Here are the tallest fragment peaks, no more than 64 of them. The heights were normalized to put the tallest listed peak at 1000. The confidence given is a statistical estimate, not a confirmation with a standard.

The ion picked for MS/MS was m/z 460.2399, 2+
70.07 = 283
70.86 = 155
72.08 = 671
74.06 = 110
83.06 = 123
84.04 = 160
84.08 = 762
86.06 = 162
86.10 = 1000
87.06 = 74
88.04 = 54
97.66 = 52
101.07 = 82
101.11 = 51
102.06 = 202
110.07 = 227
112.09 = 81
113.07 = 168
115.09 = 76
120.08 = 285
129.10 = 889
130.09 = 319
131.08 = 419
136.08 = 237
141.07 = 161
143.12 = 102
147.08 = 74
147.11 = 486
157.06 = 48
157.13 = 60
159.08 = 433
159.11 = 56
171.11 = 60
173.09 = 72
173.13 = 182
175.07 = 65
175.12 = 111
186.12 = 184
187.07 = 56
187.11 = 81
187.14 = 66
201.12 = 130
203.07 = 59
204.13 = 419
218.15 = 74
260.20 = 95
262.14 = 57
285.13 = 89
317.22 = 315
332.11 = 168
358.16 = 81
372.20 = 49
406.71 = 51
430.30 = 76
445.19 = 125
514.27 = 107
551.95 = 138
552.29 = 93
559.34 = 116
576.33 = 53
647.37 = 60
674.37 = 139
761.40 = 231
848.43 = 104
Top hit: ASSDEIIGK, very high
Molecular formula: C38H66N10O16
Theoretical neutral mass: 918.4658 Da
Mass error: -0.6 ppm
Share of listed intensity explained: 60%
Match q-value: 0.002
Marked peaks: {"immonium E-H2O": 84.04, "immonium K-NH3": 84.08, "immonium L/I": 86.10, "immonium D": 88.04, "immonium K": 101.11, "immonium E": 102.06, "y(1)-H2O": 129.10, "y(1)-NH3": 130.09, "a(2)": 131.08, "b(2)-H2O": 141.07, "y(1)": 147.11, "b(2)": 159.08, "y(2)-H2O": 186.12, "y(2)-NH3": 187.11, "y(2)": 204.13, "y(3)": 317.22, "internal SDE": 332.11, "internal DEI": 358.16, "y(7)-H2O(2+)": 372.20, "y(4)": 430.30, "internal SDEI": 445.19, "y(5)": 559.34, "y(6)": 674.37, "y(7)": 761.40, "y(8)": 848.43}

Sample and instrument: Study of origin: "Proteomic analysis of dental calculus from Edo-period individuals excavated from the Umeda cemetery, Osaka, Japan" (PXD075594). The digest was prepared with trypsin. Acquired on Q Exactive Plus with HCD.